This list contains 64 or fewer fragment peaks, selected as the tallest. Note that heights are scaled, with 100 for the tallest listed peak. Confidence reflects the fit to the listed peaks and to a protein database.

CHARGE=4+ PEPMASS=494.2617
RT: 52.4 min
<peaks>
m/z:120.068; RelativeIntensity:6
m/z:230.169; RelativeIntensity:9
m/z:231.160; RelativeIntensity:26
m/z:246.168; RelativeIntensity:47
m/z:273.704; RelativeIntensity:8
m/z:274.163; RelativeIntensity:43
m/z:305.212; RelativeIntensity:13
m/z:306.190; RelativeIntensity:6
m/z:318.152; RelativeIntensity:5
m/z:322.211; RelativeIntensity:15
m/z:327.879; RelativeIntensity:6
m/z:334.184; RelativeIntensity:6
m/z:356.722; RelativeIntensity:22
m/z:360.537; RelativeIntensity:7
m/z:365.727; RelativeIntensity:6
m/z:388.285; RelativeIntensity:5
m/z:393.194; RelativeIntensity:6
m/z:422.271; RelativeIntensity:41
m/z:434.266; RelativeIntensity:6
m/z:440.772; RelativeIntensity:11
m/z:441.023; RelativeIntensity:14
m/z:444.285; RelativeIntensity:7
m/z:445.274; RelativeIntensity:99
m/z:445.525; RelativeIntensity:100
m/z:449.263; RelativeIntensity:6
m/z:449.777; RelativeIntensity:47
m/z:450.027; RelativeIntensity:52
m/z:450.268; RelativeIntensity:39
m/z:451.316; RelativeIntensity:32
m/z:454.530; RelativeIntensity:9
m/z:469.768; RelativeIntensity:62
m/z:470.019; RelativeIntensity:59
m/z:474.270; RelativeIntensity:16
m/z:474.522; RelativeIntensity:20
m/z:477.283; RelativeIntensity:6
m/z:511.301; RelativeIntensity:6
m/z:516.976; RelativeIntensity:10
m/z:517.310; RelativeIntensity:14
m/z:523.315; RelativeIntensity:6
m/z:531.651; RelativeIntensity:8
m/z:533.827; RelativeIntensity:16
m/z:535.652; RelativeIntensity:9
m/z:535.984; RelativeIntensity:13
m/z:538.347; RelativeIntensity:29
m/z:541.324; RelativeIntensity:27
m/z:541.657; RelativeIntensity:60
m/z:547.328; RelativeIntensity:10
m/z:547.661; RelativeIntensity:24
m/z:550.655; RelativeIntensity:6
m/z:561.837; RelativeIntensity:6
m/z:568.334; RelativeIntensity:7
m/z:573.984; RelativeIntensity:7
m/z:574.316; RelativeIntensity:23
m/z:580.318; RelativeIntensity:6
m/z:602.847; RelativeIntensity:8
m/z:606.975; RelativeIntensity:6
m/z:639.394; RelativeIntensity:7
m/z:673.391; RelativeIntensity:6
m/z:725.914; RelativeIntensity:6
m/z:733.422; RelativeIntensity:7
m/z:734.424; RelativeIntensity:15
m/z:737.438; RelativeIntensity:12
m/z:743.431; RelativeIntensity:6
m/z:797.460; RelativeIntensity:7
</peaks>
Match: [TMTpro]-RLS[Phospho]SLRAS[Phospho]TSK[TMTpro]
Probability correct: 55%
Lower-ranked matches: [TMTpro]-RLS[Phospho]S[Phospho]LRASTSK[TMTpro], 40%
Measured neutral mass: 1973.018 Da
Peak labels for the leading candidate: [(231.160, "b1++"), (305.212, "cleaved tag"), (322.211, "b3-H3PO4++"), (365.727, "b4-H3PO4++"), (422.271, "b5-H3PO4++"), (451.316, "y1"), (469.768, "prec-H3PO4++++"), (470.019, "prec-H3PO4++++ M+1"), (538.347, "y2"), (568.334, "y8-H3PO4++"), (639.394, "y3")]

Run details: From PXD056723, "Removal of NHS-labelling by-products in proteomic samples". Organisms in this study: Homo sapiens and Bos taurus. The sample was digested using trypsin. For these measurements the instrument was Orbitrap Ascend and fragmentation was done by HCD.